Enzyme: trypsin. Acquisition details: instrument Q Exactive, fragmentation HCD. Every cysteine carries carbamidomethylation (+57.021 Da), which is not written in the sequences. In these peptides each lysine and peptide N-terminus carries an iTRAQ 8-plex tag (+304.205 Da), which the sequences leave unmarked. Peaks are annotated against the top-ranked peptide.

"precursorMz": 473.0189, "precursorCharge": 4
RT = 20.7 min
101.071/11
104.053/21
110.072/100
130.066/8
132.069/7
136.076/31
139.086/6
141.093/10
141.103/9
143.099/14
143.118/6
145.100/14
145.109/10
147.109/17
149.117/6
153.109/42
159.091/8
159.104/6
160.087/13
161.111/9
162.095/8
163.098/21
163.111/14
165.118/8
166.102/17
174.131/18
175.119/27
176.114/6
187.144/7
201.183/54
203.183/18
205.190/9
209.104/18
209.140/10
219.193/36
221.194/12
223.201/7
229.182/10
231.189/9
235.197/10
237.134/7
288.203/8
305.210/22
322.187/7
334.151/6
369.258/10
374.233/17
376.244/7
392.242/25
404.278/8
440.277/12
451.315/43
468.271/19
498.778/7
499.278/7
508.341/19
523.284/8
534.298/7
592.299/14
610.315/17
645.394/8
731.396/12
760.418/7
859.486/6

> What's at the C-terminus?
Lysine, K.

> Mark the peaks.
451.315: y1
508.341: y2
645.394: y3
760.418: y4
859.486: y5
498.778: y6++
534.298: y7++
392.242: b1
523.284: b2
610.315: b3
592.299: b3-H2O
322.187: int. IAH
104.053: immonium M
110.072: immonium H
305.210: tag ion
499.278: y6++ iso1

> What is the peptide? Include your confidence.
1) SMSVIAHVDHGK (confidence 99%)

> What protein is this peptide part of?
Tr-type G domain-containing protein (PCOR1329_LOCUS72743, A0ABN9X609, Prorocentrum cordatum), residues 21 to 32; the same sequence is also encoded elsewhere (other genes: 7).

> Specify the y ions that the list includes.
y1, y2, y3, y4, y5, y6 and y7.

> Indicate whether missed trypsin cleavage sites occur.
None.